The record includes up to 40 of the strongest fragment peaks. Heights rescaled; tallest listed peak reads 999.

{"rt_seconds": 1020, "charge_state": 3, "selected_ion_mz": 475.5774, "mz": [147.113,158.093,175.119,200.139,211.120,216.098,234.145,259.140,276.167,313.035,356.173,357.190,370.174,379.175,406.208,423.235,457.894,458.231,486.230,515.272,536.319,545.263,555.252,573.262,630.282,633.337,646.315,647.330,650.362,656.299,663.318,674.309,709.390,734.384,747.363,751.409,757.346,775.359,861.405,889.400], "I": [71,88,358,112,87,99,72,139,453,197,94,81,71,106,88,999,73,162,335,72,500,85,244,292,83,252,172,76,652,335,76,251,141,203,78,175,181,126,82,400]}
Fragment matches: 175.119 = y1 +R, 276.167 = y2 +T, 423.235 = y3 +F, 536.319 = y4 +L, 650.362 = y5 +N, 751.409 = y6 +T, 357.190 = b3 +ARE, 486.230 = b4 +E, 573.262 = b5 +S, 674.309 = b6 +T, 775.359 = b7 +T, 889.400 = b8 +N, 158.093 = y1-NH3, 259.140 = y2-NH3, 406.208 = y3-NH3, 633.337 = y5-NH3, 734.384 = y6-NH3, 211.120 = b2-NH3, 555.252 = b5-H2O, 656.299 = b6-H2O, 757.346 = b7-H2O, 379.175 = b7-H2O++, 646.315 = a6, 747.363 = a7, 861.405 = a8, 216.098 = int. TN
Proposed peptide: AREESTTNLFTR (0.99)
Mods: none
Calculated monoisotopic mass: 1423.7056 Da
Mass error: +3.4 ppm
Explained intensity: 83%
Bonds covered: 9 of 11
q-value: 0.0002
Precursor neutral mass: 1423.710 Da
Order not shown by the fragments: A1-E3

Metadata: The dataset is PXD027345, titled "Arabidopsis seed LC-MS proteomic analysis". Sampled organism(s): Arabidopsis thaliana. Sample conditions: strain: Columbia-0; material: germinating seeds; genotype: wild type; extract: total protein, chloroform/methanol precipitation, tryptic digest. The enzyme used for digestion was trypsin. Fragmentation: HCD; instrument: Q Exactive HF.